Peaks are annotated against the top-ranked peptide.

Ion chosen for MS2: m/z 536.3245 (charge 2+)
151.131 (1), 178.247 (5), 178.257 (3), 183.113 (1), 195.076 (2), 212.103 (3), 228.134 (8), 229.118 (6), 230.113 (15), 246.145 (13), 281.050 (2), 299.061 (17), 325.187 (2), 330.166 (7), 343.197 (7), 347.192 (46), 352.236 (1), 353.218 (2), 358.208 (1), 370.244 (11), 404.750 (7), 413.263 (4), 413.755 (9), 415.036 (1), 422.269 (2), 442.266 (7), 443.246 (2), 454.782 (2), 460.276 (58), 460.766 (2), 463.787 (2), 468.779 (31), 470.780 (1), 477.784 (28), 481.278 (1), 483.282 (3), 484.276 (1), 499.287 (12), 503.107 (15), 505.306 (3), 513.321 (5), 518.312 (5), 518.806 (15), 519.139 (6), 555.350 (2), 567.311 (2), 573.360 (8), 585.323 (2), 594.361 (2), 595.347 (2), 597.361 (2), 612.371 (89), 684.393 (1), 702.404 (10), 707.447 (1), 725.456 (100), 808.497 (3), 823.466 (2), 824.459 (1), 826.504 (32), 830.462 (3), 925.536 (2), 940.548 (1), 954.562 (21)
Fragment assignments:
- 246.145: y2
- 347.192: y3
- 460.276: y4
- 573.360: y5
- 702.404: y6
- 830.462: y7
- 370.244: b3
- 499.287: b4
- 612.371: b5
- 725.456: b6
- 826.504: b7
- 413.755: b7²⁺
- 954.562: b8
- 477.784: b8²⁺
- 228.134: y2-H2O
- 229.118: y2-NH3
- 330.166: y3-NH3
- 442.266: y4-H2O
- 443.246: y4-NH3
- 555.350: y5-H2O
- 684.393: y6-H2O
- 925.536: y8-H2O
- 352.236: b3-H2O
- 353.218: b3-NH3
- 481.278: b4-H2O
- 594.361: b5-H2O
- 595.347: b5-NH3
- 707.447: b6-H2O
- 808.497: b7-H2O
- 404.750: b7-H2O²⁺
- 468.779: b8-H2O²⁺
- 212.103: internal-TQ-H2O
- 230.113: internal-TQ
- 325.187: internal-LTQ-H2O
- 343.197: internal-LTQ
- 484.276: internal-IQEI
Matches:
* KIQEILTQV (0.99)
PTMs: none; Elemental formula: C48H86N12O15; Theoretical neutral mass: 1070.6336 Da; Share of listed intensity explained: 84%; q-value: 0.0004; Species: Homo sapiens; Precursor neutral mass: 1070.634 Da; Stretches of unproven order: K1-I2

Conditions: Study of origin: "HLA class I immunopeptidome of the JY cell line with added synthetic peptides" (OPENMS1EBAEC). This sample is of Homo sapiens origin. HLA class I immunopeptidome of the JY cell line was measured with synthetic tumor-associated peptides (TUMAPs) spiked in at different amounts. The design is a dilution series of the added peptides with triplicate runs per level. Recorded for this sample: strain: JY cell line. The analysis was done without digesting the sample with a protease. Frag. method: CID.